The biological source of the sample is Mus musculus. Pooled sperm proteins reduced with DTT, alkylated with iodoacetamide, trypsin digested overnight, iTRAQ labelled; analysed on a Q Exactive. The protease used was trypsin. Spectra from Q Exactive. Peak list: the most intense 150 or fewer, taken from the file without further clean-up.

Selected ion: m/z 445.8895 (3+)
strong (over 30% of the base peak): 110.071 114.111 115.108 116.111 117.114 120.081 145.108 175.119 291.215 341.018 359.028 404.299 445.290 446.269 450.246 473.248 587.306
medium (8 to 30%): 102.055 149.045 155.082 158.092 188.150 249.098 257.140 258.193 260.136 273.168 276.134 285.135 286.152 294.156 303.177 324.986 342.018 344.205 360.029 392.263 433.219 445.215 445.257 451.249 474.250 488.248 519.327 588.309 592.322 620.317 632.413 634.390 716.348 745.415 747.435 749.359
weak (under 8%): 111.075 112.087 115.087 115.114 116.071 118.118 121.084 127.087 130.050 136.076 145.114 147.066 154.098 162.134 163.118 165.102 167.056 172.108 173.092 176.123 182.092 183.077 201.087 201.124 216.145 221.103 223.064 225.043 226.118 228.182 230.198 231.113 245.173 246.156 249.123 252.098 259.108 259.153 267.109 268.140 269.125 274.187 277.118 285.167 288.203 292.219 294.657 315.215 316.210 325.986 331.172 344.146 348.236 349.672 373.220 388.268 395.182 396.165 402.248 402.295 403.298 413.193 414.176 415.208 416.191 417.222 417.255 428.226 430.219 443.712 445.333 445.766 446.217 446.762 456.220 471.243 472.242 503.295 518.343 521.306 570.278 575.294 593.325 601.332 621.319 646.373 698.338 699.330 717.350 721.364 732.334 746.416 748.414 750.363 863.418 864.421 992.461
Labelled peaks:
* 175.119 = y_1+
* 303.177 = y_2+
* 450.246 = y_3+
* 587.306 = y_4+
* 294.156 = y_4++
* 716.348 = y_5+
* 863.418 = y_6+
* 992.461 = y_7+
* 273.168 = b_1+
* 344.205 = b_2+
* 473.248 = b_3+
* 620.317 = b_4+
* 749.359 = b_5+
* 443.712 = b_6++
* 158.092 = y_1-NH3+
* 285.167 = y_2-H2O+
* 286.152 = y_2-NH3+
* 433.219 = y_3-NH3+
* 570.278 = y_4-NH3+
* 698.338 = y_5-H2O+
* 349.672 = y_5-H2O++
* 456.220 = b_3-NH3+
* 732.334 = b_5-NH3+
* 245.173 = a_1+
* 316.210 = a_2+
* 592.322 = a_4+
* 721.364 = a_5+
* 173.092 = internal-AE-CO
* 183.077 = internal-AE-H2O
* 201.087 = internal-AE
* 249.098 = internal-EH-H2O
* 249.123 = internal-EF-CO
* 257.140 = internal-HF-CO
* 259.108 = internal-EF-H2O
* 267.109 = internal-EH
* 276.134 = internal-FQ
* 277.118 = internal-EF
* 285.135 = internal-HF
* 396.165 = internal-FEH-H2O
* 413.193 = internal-HFQ
* 414.176 = internal-FEH
* 102.055 = Imm-E
* 110.071 = Imm-H
* 112.087 = Imm-R-NH3
* 120.081 = Imm-F
* 145.108 = whole tag
* 114.111 = tag reporter
* 115.108 = tag reporter
* 115.114 = tag reporter
* 116.111 = tag reporter
* 117.114 = tag reporter
* 111.075 = Imm-H M+1
* 118.118 = tag reporter M+1
* 121.084 = Imm-F M+1
* 176.123 = y_1+ M+1
* 294.657 = y_4++ M+1
* 451.249 = y_3+ M+1
* 474.250 = b_3+ M+1
* 588.309 = y_4+ M+1
* 593.325 = a_4+ M+1
* 621.319 = b_4+ M+1
* 717.350 = y_5+ M+1
* 750.363 = b_5+ M+1
* 864.421 = y_6+ M+1
Best match: (+144.10)-QAEFEHFQR (99%)
Monoisotopic mass: 1334.6489 Da; Share of listed intensity explained: 63%; Backbone bonds with an ion: 8 of 8; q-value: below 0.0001; Protein: Beta-1,4 N-acetylgalactosaminyltransferase 2 (B4galnt2, Q09199); Protein's organism: Mus musculus; Order not fixed by the main ion series: none